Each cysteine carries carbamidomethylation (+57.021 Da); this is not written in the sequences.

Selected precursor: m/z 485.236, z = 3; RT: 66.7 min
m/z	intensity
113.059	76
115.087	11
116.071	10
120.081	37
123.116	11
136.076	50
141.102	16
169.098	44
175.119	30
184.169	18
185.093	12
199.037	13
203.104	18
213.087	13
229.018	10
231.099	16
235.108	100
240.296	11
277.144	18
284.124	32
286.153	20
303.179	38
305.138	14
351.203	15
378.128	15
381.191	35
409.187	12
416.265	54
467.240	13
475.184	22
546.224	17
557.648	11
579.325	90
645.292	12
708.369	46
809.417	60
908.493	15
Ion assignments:
mz,ion
120.081,imm(F)
136.076,imm(Y)
141.102,internal PA-CO
169.098,internal PA
175.119,y1
185.093,internal DP-CO
203.104,internal TE-CO
213.087,internal DP
231.099,internal TE
235.108,a2
284.124,internal DPA
286.153,y2-NH3
303.179,y2
378.128,b3
416.265,y3
475.184,b4
546.224,b5
579.325,y4
645.292,b6
708.369,y5
809.417,y6
908.493,y7
Rank 1: DFDPAVTEYIQR
Posterior probability: 0.99
Calculated mass: 1452.6885 Da; Intensity explained: 73%; Backbone bonds with an ion: 9 of 11; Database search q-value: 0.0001; From protein: Fructose-1,6-bisphosphatase 1 (FBP1, P09467); Measured neutral mass: 1452.686 Da; Residues the ladder does not order: D1-D3

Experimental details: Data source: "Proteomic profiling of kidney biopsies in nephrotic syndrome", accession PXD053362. The material is from Homo sapiens. Sample conditions: material: laser-microdissected kidney biopsy tissue (FFPE); clinical group: idiopathic nephrotic syndrome. Digest: trypsin. Instrument: Orbitrap Exploris 480; fragmentation: HCD.